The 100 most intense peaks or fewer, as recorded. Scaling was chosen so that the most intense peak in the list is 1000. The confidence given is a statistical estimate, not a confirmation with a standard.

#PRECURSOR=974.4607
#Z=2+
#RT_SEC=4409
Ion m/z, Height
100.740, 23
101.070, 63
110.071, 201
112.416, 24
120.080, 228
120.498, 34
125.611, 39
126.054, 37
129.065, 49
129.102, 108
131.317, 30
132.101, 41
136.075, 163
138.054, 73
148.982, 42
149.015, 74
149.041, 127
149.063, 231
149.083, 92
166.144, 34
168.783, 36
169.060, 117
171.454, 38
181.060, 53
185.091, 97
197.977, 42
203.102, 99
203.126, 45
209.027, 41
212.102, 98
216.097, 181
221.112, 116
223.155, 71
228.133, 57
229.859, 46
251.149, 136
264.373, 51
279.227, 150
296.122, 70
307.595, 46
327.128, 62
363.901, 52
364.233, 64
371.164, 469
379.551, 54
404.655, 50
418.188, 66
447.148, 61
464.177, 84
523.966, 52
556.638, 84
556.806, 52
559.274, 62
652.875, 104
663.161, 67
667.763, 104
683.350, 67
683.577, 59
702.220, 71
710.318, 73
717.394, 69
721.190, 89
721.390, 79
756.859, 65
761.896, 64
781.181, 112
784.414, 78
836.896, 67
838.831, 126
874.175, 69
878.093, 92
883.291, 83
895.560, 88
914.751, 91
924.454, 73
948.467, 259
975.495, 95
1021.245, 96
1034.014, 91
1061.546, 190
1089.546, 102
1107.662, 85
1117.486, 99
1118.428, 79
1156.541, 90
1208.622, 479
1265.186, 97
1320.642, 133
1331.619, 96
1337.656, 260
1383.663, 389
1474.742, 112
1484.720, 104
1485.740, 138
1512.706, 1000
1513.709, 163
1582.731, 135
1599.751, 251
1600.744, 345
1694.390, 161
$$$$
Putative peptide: GQYDFEFLRNLESQTT
Match confidence: 99%
Elemental formula: C86H126N22O30 | Backbone bonds with an ion: 10 of 15 | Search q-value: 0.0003 | From protein: Interleukin-10 receptor subunit beta (IL10RB, A0A3Q1M9F4) | Position in protein: 282-297 | Taxon: Bos taurus
Identified fragments:
  1512.71 b12
  1208.62 y10
  1383.66 b11
  1600.74 b13 M+1
  1337.66 y11
  948.47 y8
  1599.75 b13
  120.08 Imm-F
  1061.55 y9
  1513.71 b12 M+1
  136.08 Imm-Y
  1582.73 b13-NH3
  1320.64 y11-NH3
  169.06 b2-NH3
  221.11 y2
  1484.72 y12
  203.10 y2-H2O
  1156.54 b9
  464.18 b4
  418.19 y4-H2O
  756.86 b12 2+
  101.07 Imm-Q
  447.15 b4-NH3

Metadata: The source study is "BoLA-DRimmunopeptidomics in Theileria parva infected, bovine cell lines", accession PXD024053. The biological material was derived from Bos taurus. Was there a digestion step? No, the peptides were measured without protease treatment.